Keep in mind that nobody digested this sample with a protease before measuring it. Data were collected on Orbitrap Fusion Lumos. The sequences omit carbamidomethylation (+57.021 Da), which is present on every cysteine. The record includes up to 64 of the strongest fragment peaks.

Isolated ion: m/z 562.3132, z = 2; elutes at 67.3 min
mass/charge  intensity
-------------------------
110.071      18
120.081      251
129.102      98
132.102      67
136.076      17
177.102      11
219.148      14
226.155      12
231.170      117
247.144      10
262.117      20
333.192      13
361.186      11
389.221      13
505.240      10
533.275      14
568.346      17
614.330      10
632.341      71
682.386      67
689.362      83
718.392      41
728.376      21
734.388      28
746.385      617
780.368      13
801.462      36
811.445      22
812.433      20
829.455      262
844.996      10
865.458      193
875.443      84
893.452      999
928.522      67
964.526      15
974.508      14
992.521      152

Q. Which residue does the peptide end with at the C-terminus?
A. L/I (leucine or isoleucine).

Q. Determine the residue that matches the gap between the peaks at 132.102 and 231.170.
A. The gap amounts to 99.068; the matching residue is valine (V) at residue mass 99.068.

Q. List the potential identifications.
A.
1) KM[Oxidation]LSGVGGFVL, probability 0.99

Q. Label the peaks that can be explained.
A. 120.081: immonium F, 132.102: y1, 219.148: internal FV-CO, 231.170: y2, 247.144: internal FV, 262.117: internal GGF, 361.186: internal VGGF, 389.221: b3, 533.275: b5, 568.346: b6-CH4SO, 614.330: b6-H2O, 632.341: b6, 682.386: b8-CH4SO, 689.362: b7, 718.392: a8, 728.376: b8-H2O, 746.385: b8, 829.455: b9-CH4SO, 865.458: a9, 875.443: b9-H2O, 893.452: b9, 928.522: b10-CH4SO, 964.526: a10, 974.508: b10-H2O, 992.521: b10

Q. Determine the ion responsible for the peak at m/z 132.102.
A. m/z 132.102: y1, the last residue (L), charge 1+.

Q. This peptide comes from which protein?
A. HLA class II histocompatibility antigen, DRB1 beta chain (HLA-DRB1, P01911, Homo sapiens), residues 227 to 237; it is shared, with other genes numbering 3.

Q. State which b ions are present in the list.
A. b3, b5, b6, b7, b8, b9 and b10.